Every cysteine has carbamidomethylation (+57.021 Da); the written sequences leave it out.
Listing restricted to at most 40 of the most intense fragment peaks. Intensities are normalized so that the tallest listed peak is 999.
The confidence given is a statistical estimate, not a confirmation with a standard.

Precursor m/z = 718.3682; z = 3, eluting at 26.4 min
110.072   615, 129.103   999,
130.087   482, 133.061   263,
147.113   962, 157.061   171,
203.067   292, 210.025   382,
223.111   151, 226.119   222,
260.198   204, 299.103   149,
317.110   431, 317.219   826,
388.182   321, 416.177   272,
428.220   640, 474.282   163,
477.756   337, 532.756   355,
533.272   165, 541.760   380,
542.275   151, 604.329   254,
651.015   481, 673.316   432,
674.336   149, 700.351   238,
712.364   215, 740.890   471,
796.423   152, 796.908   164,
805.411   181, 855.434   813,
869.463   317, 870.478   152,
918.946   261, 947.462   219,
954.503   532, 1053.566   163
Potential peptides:
1. SDGGVKEPQTTVVHNATDGIK: 99%
Modifications: none
Calculated monoisotopic mass: 2152.0760 Da
Precursor mass error: +3.1 ppm
Intensity explained: 82%
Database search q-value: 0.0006
Source protein: Isoform 3 of Calcium/calmodulin-dependent protein kinase type II subunit gamma (Camk2g, Q923T9-3)
Protein positions: 325-345
Protein's organism: Mus musculus
Measured neutral mass: 2152.083 Da
Residues the ladder does not order: S1-D2, P8-T11, H14-N15, A16-D18
Interpreted peaks: 110.072 [H immonium], 129.103 [y1-H2O], 130.087 [y1-NH3], 147.113 [y1], 203.067 [b2], 226.119 [internal-PQ], 260.198 [y2], 299.103 [b4-H2O], 317.110 [b4], 317.219 [y3], 388.182 [a5], 416.177 [b5], 428.220 [y8++], 477.756 [y9++], 541.760 [b11-H2O++], 604.329 [y6], 651.015 [y19+++], 673.316 [b7], 712.364 [prec-H2O+++], 740.890 [y14++], 796.908 [y15-NH3++], 805.411 [y15++], 855.434 [y8], 869.463 [y16++], 918.946 [b18++], 947.462 [b19++], 954.503 [y9], 1053.566 [y10]

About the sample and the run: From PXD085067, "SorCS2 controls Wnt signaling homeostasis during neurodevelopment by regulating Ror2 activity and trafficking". organism=Mus musculus. Recorded for this sample: extract: Ror2 immunoprecipitation; treatment: vehicle; method: nanoLC-MS/MS, Q Exactive, data-dependent HCD. The protein sample was treated with trypsin for digestion.